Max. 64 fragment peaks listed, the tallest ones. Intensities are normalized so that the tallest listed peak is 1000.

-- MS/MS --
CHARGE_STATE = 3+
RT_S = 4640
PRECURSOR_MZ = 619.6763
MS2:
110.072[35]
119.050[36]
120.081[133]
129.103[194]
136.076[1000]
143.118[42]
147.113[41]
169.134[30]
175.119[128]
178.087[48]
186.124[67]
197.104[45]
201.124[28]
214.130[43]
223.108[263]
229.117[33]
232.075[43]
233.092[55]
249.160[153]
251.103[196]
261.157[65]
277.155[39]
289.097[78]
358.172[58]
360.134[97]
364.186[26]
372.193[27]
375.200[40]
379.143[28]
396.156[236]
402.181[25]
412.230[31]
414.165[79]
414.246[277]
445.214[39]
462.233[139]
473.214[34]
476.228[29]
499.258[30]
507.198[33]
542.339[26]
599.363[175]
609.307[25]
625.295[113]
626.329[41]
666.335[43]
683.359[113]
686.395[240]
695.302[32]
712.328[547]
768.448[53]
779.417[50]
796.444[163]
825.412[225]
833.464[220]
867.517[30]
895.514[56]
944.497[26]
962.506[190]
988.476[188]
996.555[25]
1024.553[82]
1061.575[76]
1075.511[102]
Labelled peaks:
  175.119 y1 +R
  414.246 y4 +PAA
  542.339 y5 +K
  599.363 y6 +G
  686.395 y7 +S
  833.464 y8 +F
  962.506 y9 +E
  1061.575 y10 +V
  214.130 b2 +GR
  683.359 b7
  796.444 b8 +I
  895.514 b9 +V
  1024.553 b10 +E
  944.497 y9-H2O
  197.104 b2-NH3
  609.307 b6-NH3
  666.335 b7-NH3
  779.417 b8-NH3
  768.448 a8
  867.517 a9
  996.555 a10
  120.081 Imm-F
Suggested sequence: GRPSGK[Carbamyl]GIVEFSGKPAAR (confidence 0.60); else [Carbamyl]-GRPSGKGIVEFSGKPAAR (confidence 0.35)
Too few site-determining ions to place the modification firmly.

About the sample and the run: Source organism: Homo sapiens. Sample conditions: strain: HEK293T; material: cells; method: Q Exactive, data-dependent MS/MS. The proteins had been digested by trypsin. Fragmented using HCD.